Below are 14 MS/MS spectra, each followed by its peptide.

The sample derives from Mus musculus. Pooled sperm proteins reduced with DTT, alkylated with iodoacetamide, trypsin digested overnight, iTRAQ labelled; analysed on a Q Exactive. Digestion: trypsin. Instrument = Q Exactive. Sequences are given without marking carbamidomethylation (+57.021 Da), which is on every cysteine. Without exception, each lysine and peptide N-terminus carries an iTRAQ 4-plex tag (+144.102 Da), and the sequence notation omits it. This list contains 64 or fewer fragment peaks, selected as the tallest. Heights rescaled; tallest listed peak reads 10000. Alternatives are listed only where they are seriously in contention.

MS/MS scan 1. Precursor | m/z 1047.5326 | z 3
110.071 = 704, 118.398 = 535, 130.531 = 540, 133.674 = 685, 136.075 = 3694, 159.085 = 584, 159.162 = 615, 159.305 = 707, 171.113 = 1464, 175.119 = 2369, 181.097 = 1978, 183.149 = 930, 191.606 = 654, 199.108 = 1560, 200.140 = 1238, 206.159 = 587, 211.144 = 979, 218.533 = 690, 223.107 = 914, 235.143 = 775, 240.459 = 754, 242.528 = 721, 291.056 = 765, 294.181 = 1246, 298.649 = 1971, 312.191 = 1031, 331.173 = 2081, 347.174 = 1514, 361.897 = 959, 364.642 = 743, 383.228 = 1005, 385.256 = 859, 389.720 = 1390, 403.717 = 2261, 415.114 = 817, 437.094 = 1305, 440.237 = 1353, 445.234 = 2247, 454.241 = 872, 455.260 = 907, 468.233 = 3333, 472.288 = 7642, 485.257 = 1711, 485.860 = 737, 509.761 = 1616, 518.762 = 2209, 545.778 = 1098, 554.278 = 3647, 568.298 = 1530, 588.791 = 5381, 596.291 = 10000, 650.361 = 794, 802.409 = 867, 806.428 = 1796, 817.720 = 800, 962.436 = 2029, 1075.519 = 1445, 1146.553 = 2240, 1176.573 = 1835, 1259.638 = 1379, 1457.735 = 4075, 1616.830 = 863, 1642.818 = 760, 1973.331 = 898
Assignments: y1 = 175.119, y3 = 385.256, y4 = 472.288, y7 = 802.409, y8 = 962.436, y9 = 1075.519, y10 = 1146.553, y11 = 1259.638, y13 = 1457.735, b2 = 331.173, b3 = 468.233, b4 = 596.291, b4^2 = 298.649, b5^2 = 347.174, b6 = 806.428, b6^2 = 403.717, b7^2 = 454.241, b8^2 = 518.762, b9^2 = 554.278, y4-NH3 = 455.260, b7-H2O^2 = 445.234, b8-H2O^2 = 509.761, b10-H2O = 1176.573, b10-H2O^2 = 588.791, a3 = 440.237, a4 = 568.298, int(PT-CO) = 171.113, int(PT-H2O) = 181.097, int(PL-CO) = 183.149, int(PT) = 199.108, int(PL) = 211.144, int(PLT-H2O) = 294.181, int(PLT) = 312.191, int(PTIA) = 383.228, immonium H = 110.071, immonium Y = 136.075
Candidate: ADHQPLTEASYVNLPTIALCNTDSPLR (very high)
Elemental formula: C133[13C]3H218N37[15N]O45S; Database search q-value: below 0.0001

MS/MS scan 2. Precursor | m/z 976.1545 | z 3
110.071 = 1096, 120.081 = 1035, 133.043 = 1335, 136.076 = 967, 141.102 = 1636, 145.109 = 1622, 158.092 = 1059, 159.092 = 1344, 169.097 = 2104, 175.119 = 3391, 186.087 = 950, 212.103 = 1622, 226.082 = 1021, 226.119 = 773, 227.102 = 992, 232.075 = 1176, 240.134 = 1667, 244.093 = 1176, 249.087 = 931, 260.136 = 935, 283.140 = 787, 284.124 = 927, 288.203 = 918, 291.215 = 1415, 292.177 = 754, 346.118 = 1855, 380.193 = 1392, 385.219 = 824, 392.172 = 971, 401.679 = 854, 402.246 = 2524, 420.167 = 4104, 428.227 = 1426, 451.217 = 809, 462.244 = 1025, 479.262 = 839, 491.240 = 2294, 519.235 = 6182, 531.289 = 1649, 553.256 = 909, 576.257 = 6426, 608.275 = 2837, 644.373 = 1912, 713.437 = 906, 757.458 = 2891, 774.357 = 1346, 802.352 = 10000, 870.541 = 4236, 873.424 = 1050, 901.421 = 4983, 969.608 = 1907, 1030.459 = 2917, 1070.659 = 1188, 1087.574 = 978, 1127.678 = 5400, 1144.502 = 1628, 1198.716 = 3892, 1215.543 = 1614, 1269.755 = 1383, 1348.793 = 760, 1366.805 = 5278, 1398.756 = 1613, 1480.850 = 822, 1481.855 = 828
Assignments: y1 = 175.119, y2 = 288.203, y3 = 402.246, y4 = 531.289, y5 = 644.373, y6 = 757.458, y7 = 870.541, y8 = 969.608, y9 = 1070.659, y10 = 1127.678, y11 = 1198.716, y12 = 1269.755, y13 = 1366.805, y14 = 1480.850, b1 = 260.136, b2 = 420.167, b3 = 519.235, b4 = 576.257, b6 = 802.352, b7 = 901.421, b8 = 1030.459, b9 = 1144.502, b10 = 1215.543, y1-NH3 = 158.092, y3-NH3 = 385.219, y13-H2O = 1348.793, a2 = 392.172, a3 = 491.240, a6 = 774.357, a7 = 873.424, int(PA-CO) = 141.102, int(PA) = 169.097, int(NA) = 186.087, int(NP) = 212.103, int(EN-H2O) = 226.082, int(PE) = 227.102, int(AC) = 232.075, int(PAA) = 240.134, int(EN) = 244.093, int(ANP) = 283.140, int(GPE) = 284.124, int(NAC) = 346.118, immonium C(cam) = 133.043, whole tag = 145.109, y14 13C = 1481.855
Candidate: DCVGPEVENACANPAAGTVILLENLR (very high)
Elemental formula: C120[13C]3H204N35[15N]O42S2; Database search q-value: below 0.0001

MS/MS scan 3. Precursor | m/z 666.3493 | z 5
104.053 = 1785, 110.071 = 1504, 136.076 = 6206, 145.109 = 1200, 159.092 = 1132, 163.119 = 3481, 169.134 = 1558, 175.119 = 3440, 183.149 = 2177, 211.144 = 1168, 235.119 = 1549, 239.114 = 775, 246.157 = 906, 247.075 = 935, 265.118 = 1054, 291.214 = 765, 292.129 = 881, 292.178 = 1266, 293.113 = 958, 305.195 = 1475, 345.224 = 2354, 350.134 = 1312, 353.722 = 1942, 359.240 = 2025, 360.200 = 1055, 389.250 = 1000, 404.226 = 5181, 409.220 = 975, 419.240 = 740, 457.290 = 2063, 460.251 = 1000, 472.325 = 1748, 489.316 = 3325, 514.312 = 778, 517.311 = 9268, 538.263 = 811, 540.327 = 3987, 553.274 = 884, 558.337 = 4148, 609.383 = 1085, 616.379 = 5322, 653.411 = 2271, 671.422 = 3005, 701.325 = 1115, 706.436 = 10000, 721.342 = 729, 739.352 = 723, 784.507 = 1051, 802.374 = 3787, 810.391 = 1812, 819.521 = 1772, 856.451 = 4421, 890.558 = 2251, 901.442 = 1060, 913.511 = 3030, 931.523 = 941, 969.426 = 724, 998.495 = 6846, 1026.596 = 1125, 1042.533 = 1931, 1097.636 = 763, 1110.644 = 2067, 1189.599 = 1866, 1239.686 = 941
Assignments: y1 = 175.119, y4 = 472.325, y5 = 609.383, y5^2 = 305.195, y6 = 706.436, y6^2 = 353.722, y7 = 819.521, y8 = 890.558, y10 = 1110.644, y11 = 1239.686, b1 = 246.157, b3 = 404.226, b4 = 517.311, b5 = 616.379, a4 = 489.316, int(PI-CO) = 183.149, int(PI) = 211.144, int(PH) = 235.119, int(TH) = 239.114, int(MD) = 247.075, int(YE-CO) = 265.118, int(GYA) = 292.129, int(YE) = 293.113, int(YEG) = 350.134, int(ALPH) = 419.240, immonium M = 104.053, immonium H = 110.071, immonium Y = 136.076, whole tag = 145.109
Candidate: TTGIVMDSGDGVTHTVPIYEGYALPHAILR (high)
Elemental formula: C146[13C]3H235N38[15N]O45S; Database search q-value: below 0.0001

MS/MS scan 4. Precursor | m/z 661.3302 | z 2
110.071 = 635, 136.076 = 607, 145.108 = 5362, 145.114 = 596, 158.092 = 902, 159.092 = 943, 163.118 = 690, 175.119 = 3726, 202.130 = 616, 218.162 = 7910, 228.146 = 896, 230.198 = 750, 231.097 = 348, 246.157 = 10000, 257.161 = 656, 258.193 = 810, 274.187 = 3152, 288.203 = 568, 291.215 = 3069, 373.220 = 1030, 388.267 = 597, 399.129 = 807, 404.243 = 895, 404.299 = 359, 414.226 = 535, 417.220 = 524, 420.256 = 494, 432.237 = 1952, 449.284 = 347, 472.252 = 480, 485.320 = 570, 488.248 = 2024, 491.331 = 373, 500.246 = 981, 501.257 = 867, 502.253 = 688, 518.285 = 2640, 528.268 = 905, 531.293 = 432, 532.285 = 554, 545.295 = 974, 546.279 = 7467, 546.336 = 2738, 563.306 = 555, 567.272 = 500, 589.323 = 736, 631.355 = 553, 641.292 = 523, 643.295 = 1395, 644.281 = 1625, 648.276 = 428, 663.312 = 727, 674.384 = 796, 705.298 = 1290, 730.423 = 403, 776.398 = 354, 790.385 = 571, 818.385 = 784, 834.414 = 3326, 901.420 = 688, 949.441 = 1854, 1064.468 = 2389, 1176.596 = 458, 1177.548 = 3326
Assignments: y1 = 175.119, y2 = 274.187, y6 = 674.384, y7 = 834.414, y8 = 949.441, y9 = 1064.468, b1 = 258.193, b2 = 373.220, b3 = 488.248, b4 = 648.276, b5 = 705.298, b6 = 818.385, y1-NH3 = 158.092, y2-NH3 = 257.161, b7-H2O = 901.420, a1 = 230.198, a6 = 790.385, whole tag = 145.108
Candidate: LDDCGLTEVR (very high)
Elemental formula: C51[13C]3H92N15[15N]O20S; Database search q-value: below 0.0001

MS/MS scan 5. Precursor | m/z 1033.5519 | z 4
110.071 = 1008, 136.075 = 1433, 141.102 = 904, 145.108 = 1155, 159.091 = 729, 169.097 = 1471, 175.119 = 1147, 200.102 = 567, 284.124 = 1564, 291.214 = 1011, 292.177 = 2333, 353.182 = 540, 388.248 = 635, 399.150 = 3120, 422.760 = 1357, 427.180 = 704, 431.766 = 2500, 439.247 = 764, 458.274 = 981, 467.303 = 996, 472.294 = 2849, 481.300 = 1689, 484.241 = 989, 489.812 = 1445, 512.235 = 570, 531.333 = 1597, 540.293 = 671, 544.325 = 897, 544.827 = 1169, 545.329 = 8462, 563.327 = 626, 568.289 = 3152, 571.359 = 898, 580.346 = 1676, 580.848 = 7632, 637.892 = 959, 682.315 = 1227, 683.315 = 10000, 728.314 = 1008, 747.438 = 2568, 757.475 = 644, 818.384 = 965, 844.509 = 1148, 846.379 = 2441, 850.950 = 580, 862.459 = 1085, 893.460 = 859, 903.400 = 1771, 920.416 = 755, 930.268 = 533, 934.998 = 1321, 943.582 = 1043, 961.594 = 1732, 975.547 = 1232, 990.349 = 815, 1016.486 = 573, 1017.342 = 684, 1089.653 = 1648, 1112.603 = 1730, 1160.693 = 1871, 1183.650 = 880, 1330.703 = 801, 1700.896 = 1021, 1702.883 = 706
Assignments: y1 = 175.119, y7 = 747.438, y8 = 862.459, y9 = 975.547, y10 = 1112.603, y11 = 1183.650, y12 = 1330.703, y16 = 1700.896, y16^2 = 850.950, y18^2 = 934.998, y34^4 = 893.460, b5^2 = 388.248, b6^2 = 431.766, b7 = 961.594, b7^2 = 481.300, b8 = 1089.653, b8^2 = 545.329, b9 = 1160.693, b9^2 = 580.848, b5-H2O = 757.475, b6-H2O = 844.509, b6-H2O^2 = 422.760, b7-H2O = 943.582, b7-H2O^2 = 472.294, int(PA-CO) = 141.102, int(PA) = 169.097, int(QA) = 200.102, int(PAD) = 284.124, int(PADD) = 399.150, int(PADDL) = 512.235, immonium H = 110.071, immonium Y = 136.075, whole tag = 145.108
Candidate: KGSITSVQAIYVPADDLTDPAPATTFAHLDATTVLSR (high)
Elemental formula: C178[13C]6H296N46[15N]2O59; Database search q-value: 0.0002

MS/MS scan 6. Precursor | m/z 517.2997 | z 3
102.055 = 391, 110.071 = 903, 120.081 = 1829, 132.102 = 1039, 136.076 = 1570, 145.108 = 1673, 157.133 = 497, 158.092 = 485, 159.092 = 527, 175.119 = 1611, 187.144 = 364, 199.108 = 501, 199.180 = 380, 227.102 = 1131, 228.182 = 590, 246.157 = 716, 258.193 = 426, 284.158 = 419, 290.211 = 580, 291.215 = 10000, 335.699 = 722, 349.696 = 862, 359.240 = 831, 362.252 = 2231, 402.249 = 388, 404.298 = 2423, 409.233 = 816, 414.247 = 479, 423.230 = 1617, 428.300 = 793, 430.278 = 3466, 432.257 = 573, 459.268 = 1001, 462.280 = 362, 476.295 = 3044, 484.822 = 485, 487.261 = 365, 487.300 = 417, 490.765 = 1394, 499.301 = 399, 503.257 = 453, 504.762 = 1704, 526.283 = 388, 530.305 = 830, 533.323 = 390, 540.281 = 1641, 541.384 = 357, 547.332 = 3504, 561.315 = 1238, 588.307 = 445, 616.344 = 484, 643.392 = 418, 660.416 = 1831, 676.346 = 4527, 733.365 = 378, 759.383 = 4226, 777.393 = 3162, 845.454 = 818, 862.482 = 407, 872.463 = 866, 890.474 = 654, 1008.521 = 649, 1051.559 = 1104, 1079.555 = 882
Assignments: y1 = 291.215, y2 = 362.252, y3 = 476.295, y4 = 547.332, y5 = 660.416, b1 = 246.157, b2 = 359.240, b3 = 430.278, b4 = 561.315, b5 = 676.346, b6 = 777.393, b7 = 890.474, y3-NH3 = 459.268, y4-NH3 = 530.305, y5-NH3 = 643.392, b6-H2O = 759.383, b7-H2O = 872.463, a4 = 533.323, a7 = 862.482, whole tag = 145.108
Candidate: TLAMDTILANAK (very high)
Elemental formula: C62[13C]6H120N16[15N]2O20S; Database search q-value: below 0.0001

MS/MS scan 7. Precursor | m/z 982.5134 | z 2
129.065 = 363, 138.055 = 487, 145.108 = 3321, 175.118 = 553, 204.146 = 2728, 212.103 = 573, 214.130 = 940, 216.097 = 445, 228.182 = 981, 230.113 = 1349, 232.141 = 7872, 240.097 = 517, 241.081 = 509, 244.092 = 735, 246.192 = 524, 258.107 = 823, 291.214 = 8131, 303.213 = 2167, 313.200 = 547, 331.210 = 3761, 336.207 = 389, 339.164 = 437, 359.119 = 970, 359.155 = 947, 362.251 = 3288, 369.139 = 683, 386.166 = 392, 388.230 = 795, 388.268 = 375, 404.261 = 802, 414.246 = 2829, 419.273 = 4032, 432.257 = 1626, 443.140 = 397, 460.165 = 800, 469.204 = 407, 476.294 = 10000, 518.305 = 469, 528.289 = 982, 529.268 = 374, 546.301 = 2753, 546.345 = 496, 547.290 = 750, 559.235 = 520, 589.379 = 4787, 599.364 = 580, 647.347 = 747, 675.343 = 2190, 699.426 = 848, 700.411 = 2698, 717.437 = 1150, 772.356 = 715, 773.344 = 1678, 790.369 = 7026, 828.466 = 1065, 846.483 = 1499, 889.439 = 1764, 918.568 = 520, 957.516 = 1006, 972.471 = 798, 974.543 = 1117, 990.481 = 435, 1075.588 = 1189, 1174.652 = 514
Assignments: y1 = 291.214, y2 = 362.251, y3 = 419.273, y4 = 476.294, y5 = 589.379, y6 = 717.437, y7 = 846.483, y8 = 974.543, y9 = 1075.588, y10 = 1174.652, b1 = 232.141, b2 = 331.210, b3 = 432.257, b4 = 546.301, b5 = 675.343, b6 = 790.369, b7 = 889.439, b8 = 990.481, y6-NH3 = 700.411, y7-H2O = 828.466, y8-NH3 = 957.516, b2-H2O = 313.200, b3-H2O = 414.246, b4-H2O = 528.289, b4-NH3 = 529.268, b6-H2O = 772.356, b6-NH3 = 773.344, b8-H2O = 972.471, a1 = 204.146, a2 = 303.213, a3 = 404.261, a4 = 518.305, a5 = 647.347, int(GA) = 129.065, int(TQ-H2O) = 212.103, int(TN) = 216.097, int(TQ) = 230.113, int(QE-H2O) = 240.097, int(NE) = 244.092, int(QE) = 258.107, int(NED) = 359.119, int(TQE) = 359.155, int(QEQ) = 386.166, int(TNED) = 460.165, whole tag = 145.108
Candidate: SVTNEDVTQEQLGGAK (very high)
Elemental formula: C76[13C]6H138N22[15N]2O31; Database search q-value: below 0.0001

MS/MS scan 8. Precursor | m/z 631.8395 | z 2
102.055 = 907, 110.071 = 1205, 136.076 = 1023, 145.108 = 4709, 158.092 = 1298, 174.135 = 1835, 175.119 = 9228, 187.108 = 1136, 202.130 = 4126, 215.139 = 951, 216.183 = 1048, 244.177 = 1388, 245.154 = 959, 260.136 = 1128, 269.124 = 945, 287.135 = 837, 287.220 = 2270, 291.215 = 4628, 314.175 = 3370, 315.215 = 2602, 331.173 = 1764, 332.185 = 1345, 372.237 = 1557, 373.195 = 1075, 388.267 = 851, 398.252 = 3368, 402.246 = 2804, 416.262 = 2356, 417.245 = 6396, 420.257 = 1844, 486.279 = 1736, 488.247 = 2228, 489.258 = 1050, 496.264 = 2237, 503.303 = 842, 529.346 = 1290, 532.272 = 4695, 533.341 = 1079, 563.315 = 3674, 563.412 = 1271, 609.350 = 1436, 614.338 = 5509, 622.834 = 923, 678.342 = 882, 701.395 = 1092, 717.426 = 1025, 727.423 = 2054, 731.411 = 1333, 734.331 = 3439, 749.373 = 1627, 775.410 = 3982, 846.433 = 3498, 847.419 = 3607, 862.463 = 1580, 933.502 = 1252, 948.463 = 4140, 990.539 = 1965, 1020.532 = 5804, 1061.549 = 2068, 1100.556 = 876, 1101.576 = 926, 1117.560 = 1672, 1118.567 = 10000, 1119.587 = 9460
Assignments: y1 = 175.119, y3 = 417.245, y4 = 532.272, y6 = 734.331, y7 = 847.419, y8 = 948.463, y9 = 1061.549, b1 = 202.130, b2 = 315.215, b3 = 416.262, b4 = 529.346, b6 = 731.411, b7 = 846.433, y1-NH3 = 158.092, y2-NH3 = 287.135, b3-H2O = 398.252, a1 = 174.135, a2 = 287.220, a3 = 388.267, precursor-H2O^2 = 622.834, immonium E = 102.055, whole tag = 145.108
Candidate: GLTLSDDLER (very high)
Elemental formula: C50[13C]3H91N14[15N]O20; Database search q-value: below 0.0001

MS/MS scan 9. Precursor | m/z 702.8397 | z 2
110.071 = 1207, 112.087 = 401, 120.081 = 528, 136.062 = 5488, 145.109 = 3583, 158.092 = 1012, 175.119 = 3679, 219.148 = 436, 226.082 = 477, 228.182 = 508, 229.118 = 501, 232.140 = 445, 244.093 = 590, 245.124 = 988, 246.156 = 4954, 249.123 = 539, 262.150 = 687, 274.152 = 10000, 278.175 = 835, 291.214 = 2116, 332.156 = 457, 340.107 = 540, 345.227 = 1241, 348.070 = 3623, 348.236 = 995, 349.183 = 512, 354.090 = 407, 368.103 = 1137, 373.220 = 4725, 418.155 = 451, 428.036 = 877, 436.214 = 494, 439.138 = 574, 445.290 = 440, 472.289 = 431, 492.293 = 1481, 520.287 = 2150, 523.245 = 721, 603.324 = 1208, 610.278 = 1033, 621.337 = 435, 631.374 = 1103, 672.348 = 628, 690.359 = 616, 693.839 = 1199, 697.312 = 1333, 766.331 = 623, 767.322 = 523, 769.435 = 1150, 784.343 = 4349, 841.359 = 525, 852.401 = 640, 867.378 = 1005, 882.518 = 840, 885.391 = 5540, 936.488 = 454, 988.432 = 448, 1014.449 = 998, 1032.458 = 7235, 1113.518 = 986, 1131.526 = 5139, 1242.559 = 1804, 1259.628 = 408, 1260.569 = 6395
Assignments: y1 = 175.119, y2 = 262.150, y3 = 349.183, y4 = 436.214, y5 = 523.245, y6 = 610.278, y7 = 697.312, y8 = 784.343, y9 = 885.391, y10 = 1032.458, y11 = 1131.526, b1 = 274.152, b2 = 373.220, b3 = 520.287, b4 = 621.337, y1-NH3 = 158.092, y2-NH3 = 245.124, y3-NH3 = 332.156, y8-H2O = 766.331, y8-NH3 = 767.322, y9-H2O = 867.378, y10-H2O = 1014.449, y11-H2O = 1113.518, b4-H2O = 603.324, b5-H2O = 690.359, a1 = 246.156, a2 = 345.227, a3 = 492.293, precursor-H2O^2 = 693.839, int(FT) = 249.123, immonium R-NH3 = 112.087, immonium F = 120.081, whole tag = 145.109
Candidate: EVFTSSSSSSSR (very high)
Elemental formula: C54[13C]3H93N16[15N]O24; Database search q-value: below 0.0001

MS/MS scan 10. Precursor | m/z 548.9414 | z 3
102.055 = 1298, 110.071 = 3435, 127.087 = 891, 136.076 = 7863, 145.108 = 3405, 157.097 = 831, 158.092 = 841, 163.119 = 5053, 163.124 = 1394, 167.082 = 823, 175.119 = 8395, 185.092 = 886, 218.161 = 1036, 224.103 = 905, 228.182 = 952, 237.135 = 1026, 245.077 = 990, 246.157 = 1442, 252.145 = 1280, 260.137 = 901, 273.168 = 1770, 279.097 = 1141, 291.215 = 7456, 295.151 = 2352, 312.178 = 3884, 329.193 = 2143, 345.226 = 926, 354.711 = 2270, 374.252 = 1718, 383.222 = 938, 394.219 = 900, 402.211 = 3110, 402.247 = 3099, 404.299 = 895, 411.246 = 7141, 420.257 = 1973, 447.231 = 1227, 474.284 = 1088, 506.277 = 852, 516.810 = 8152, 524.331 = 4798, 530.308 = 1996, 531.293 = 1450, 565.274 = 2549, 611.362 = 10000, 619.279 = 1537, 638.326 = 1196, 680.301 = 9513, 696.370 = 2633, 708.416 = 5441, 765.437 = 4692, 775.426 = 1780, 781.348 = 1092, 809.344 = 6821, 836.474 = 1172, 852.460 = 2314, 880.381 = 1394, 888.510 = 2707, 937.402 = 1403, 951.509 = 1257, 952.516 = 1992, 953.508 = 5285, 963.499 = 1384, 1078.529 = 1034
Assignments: y1 = 175.119, y2 = 312.178, y3 = 411.246, y4 = 524.331, y5 = 611.362, y6 = 708.416, y6^2 = 354.711, y7 = 765.437, y7^2 = 383.222, y8 = 836.474, b1 = 273.168, b2 = 402.211, b3 = 565.274, b4 = 680.301, b5 = 809.344, b6 = 880.381, b7 = 937.402, y1-NH3 = 158.092, y2-NH3 = 295.151, y3-NH3 = 394.219, a5 = 781.348, int(PS-CO) = 157.097, int(PS-H2O) = 167.082, int(PS) = 185.092, int(VH) = 237.135, int(DE) = 245.077, int(YD) = 279.097, immonium E = 102.055, immonium H = 110.071, immonium Y = 136.076, whole tag = 145.108
Candidate: QEYDEAGPSIVHR (very high)
Elemental formula: C68[13C]3H109N20[15N]O24; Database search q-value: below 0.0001

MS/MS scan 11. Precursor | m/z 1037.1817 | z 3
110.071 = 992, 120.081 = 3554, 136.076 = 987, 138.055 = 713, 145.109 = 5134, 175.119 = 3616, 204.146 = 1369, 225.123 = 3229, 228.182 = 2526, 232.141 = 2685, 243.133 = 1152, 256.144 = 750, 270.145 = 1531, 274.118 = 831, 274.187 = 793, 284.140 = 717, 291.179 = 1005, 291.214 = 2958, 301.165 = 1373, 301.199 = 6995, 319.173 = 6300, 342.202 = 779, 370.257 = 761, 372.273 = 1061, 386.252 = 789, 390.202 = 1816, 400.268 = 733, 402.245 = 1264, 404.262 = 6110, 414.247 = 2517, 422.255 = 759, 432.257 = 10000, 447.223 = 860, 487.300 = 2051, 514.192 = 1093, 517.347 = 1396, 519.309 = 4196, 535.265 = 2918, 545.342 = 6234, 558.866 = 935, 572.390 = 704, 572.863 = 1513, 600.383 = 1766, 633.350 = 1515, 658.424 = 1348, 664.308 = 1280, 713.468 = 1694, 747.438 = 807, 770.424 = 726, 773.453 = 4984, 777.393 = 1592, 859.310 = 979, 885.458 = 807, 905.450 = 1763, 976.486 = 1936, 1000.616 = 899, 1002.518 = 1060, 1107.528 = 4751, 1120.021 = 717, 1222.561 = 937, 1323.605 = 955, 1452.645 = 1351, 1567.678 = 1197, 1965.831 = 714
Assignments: y1 = 175.119, y2 = 274.187, y4 = 535.265, y5 = 664.308, y6 = 777.393, y7 = 905.450, y8 = 976.486, y9 = 1107.528, y10 = 1222.561, y11 = 1323.605, y12 = 1452.645, y13 = 1567.678, y16 = 1965.831, b1 = 232.141, b2 = 319.173, b3 = 432.257, b4 = 545.342, b5 = 658.424, b6 = 773.453, b8^2 = 572.863, b2-H2O = 301.165, b3-H2O = 414.247, b13-NH3^2 = 885.458, a1 = 204.146, a2 = 291.179, a3 = 404.262, a4 = 517.347, int(LE-H2O) = 225.123, int(LE) = 243.133, int(PW-CO) = 256.144, int(PW) = 284.140, int(LLD) = 342.202, int(KP) = 370.257, int(VK) = 372.273, int(DVK) = 487.300, int(PWDD) = 514.192, int(LDVK) = 600.383, whole tag = 145.109
Candidate: SSILLDVKPWDDETDMAQLETCVR (very high)
Elemental formula: C128[13C]6H217N33[15N]2O45S2; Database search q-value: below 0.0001

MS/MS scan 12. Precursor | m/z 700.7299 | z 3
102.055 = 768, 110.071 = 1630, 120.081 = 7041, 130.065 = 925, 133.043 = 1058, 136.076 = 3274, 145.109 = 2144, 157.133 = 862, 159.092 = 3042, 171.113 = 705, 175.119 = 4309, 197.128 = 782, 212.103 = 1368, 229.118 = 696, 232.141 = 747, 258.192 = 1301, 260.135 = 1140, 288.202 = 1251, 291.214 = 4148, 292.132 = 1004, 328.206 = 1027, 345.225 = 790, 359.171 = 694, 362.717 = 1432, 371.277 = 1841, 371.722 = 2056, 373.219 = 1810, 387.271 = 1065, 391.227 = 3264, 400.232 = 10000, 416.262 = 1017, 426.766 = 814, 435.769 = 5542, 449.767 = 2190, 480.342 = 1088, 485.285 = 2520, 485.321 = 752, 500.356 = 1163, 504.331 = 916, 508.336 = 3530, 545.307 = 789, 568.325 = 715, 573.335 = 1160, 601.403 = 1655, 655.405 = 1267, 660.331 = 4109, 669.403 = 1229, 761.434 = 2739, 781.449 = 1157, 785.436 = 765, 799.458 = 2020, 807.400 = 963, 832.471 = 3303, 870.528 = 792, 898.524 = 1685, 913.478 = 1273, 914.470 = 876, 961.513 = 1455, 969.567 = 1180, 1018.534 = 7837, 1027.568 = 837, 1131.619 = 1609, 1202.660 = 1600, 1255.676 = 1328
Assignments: y1 = 175.119, y2 = 288.202, y3 = 387.271, y4 = 500.356, y5 = 601.403, y6 = 761.434, y7 = 832.471, y8 = 961.513, y9 = 1018.534, y10 = 1131.619, y11 = 1202.660, b1 = 258.192, b2 = 371.277, b3 = 508.336, b4 = 655.405, b4^2 = 328.206, b5^2 = 371.722, b6 = 799.458, b6^2 = 400.232, b7 = 898.524, b7^2 = 449.767, b8 = 969.567, b8^2 = 485.285, y17-NH3^2 = 913.478, b5-H2O^2 = 362.717, b6-H2O = 781.449, b6-H2O^2 = 391.227, a3 = 480.342, a7 = 870.528, int(VA) = 171.113, immonium E = 102.055, immonium H = 110.071, immonium F = 120.081, immonium C(cam) = 133.043, whole tag = 145.109
Candidate: LIHFSGVALGEACTIVLR (very high)
Elemental formula: C92[13C]3H158N25[15N]O25S; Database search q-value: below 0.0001

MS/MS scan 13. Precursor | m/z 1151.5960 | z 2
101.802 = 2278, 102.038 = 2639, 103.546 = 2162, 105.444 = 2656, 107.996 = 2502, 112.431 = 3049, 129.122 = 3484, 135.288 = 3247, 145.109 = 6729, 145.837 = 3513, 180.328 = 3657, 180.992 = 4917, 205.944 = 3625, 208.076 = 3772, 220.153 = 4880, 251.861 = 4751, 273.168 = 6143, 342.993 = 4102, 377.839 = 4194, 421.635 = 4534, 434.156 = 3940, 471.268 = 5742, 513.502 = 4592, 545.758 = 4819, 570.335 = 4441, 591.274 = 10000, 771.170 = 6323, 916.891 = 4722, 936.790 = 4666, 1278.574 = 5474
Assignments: y5 = 591.274, y12 = 1278.574, b1 = 273.168, b3 = 471.268, b4 = 570.335, whole tag = 145.109
Candidate: QPTVLILDEATSALDAESER (high)
Elemental formula: C95[13C]3H164N25[15N]O37; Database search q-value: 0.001

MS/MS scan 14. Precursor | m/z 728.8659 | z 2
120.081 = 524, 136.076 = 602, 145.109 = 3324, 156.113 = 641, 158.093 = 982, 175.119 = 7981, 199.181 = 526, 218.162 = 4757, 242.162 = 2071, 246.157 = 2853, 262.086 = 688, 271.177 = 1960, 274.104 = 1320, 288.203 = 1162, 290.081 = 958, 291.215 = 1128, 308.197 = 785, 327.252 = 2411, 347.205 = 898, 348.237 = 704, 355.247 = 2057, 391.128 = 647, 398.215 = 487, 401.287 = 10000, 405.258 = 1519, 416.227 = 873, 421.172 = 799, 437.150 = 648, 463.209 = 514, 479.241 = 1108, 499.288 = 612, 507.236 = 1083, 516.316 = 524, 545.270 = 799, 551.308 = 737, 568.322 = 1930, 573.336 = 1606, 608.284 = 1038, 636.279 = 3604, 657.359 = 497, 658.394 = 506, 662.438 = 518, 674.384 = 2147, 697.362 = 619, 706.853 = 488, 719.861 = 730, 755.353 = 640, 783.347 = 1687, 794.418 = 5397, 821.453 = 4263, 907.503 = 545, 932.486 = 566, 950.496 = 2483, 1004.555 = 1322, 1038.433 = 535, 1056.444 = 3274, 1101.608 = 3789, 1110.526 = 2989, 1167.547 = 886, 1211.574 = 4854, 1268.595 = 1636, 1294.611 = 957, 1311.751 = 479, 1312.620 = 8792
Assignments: y1 = 175.119, y2 = 288.203, y3 = 401.287, y4 = 516.316, y5 = 573.336, y6 = 674.384, y7 = 821.453, y8 = 950.496, y9 = 1110.526, y10 = 1211.574, b1 = 246.157, b2 = 347.205, b3 = 507.236, b4 = 636.279, b5 = 783.347, b8 = 1056.444, y1-NH3 = 158.093, y2-NH3 = 271.177, y4-NH3 = 499.288, y6-NH3 = 657.359, y8-H2O = 932.486, b8-H2O = 1038.433, a1 = 218.162, a3 = 479.241, a4 = 608.284, a5 = 755.353, precursor-H2O^2 = 719.861, int(TC) = 262.086, int(TGD) = 274.104, int(CE) = 290.081, int(TCE) = 391.128, int(FTGD) = 421.172, int(CEF) = 437.150, immonium F = 120.081, whole tag = 145.109
Candidate: TTCEFTGDILR (very high)
Elemental formula: C59[13C]3H101N16[15N]O21S; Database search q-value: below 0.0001